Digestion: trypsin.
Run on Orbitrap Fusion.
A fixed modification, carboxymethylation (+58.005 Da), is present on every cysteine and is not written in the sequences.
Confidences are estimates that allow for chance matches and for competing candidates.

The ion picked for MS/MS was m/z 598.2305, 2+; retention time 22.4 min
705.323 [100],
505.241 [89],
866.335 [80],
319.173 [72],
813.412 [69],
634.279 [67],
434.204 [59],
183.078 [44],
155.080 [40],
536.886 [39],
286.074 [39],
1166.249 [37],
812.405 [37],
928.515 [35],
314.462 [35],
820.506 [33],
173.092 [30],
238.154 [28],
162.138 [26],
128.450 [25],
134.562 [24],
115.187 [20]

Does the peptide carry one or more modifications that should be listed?
The answer is no.

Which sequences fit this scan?
EAECAEADSGR
Est. probability: 99%

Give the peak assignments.
705.323	y7
505.241	y5
866.335	y8
319.173	y3
634.279	y6
434.204	y4
183.078	b2-H2O
173.092	a2